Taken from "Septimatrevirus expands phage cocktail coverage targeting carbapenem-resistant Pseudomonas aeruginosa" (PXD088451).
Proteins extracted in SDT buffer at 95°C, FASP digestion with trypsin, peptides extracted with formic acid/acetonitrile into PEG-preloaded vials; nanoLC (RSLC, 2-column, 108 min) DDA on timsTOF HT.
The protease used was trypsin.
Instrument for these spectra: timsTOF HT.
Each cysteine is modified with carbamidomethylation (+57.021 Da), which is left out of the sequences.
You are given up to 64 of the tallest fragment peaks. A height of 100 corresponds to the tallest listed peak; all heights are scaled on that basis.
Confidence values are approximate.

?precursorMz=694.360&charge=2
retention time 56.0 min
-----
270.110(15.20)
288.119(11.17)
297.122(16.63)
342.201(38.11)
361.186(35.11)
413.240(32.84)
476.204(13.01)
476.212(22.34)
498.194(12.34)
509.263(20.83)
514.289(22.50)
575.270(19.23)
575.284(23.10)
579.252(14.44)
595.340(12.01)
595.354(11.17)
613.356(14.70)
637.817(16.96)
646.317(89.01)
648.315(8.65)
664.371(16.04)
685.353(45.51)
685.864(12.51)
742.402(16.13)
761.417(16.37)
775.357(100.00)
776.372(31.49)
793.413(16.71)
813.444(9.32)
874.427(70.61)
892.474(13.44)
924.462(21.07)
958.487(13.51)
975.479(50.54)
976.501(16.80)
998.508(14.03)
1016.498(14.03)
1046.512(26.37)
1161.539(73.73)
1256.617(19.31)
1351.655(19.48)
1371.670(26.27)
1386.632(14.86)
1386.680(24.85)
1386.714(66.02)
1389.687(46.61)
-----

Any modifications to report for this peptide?
No modifications to list.

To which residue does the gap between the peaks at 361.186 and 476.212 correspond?
Spacing 115.026 -> aspartate (D), residue mass 115.027.

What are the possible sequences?
LLDATVEAVDGER (near certain)

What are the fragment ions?
| m/z | ion |
|---|---|
| 361.186 | y(3) |
| 476.212 | y(4) |
| 575.284 | y(5) |
| 646.317 | y(6) |
| 775.357 | y(7) |
| 874.427 | y(8) |
| 975.479 | y(9) |
| 1046.512 | y(10) |
| 1161.539 | y(11) |
| 637.817 | y(12)^2 |
| 342.201 | b(3) |
| 413.240 | b(4) |
| 514.289 | b(5) |
| 613.356 | b(6) |
| 742.402 | b(7) |
| 813.444 | b(8) |
| 1256.617 | y(12)-H2O |
| 595.340 | b(6)-H2O |
| 685.353 | parent-H2O^2 |
| 270.110 | internal-DAT-H2O |
| 288.119 | internal-DAT |